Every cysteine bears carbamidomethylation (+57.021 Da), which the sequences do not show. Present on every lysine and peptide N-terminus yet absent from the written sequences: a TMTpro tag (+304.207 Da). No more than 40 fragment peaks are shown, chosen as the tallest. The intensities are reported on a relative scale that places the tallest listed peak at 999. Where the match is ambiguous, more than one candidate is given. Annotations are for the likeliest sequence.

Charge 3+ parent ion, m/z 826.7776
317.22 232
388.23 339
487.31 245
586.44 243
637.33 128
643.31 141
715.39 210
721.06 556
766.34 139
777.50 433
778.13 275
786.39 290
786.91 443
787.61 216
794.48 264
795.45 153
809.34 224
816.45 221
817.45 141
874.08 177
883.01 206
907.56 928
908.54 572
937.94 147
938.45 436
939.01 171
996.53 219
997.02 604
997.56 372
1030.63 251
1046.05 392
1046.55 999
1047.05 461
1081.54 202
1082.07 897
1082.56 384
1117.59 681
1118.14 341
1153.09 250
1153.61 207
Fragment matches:
317.22 → y3
388.23 → y4
487.31 → y5
586.44 → y6
715.39 → y7
786.39 → y14(2+)
794.48 → b5
795.45 → b5+i
816.45 → y8
817.45 → y8+i
907.56 → b6
908.54 → b6+i
937.94 → b14-H2O(2+)
996.53 → b15(2+)
1046.55 → b16(2+)
1082.07 → b17(2+)
1117.59 → b18(2+)
1153.09 → b19(2+)
Sequences that fit:
* DAGFVLPTWEELTEVVAAAR: 0.90
Modifications: only the fixed ones
Formula: C107[13C]7H177N25[15N]2O34
Explained intensity: 51%
Protein match: L-allo-threonine aldolase (KY5_4475c, A0A291QDF4)
Location: 178-197
Taxon: Streptomyces formicae
Observed mass: 2477.311 Da

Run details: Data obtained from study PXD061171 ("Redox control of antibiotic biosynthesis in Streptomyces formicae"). Source organism: Streptomyces formicae. Sample details: material: whole-cell biomass; medium: SFM agar; time: 5 days growth. Digest: trypsin. How were the spectra acquired? On Orbitrap Eclipse, using CID. Fragment masses are of low resolution, good to about 0.5 m/z.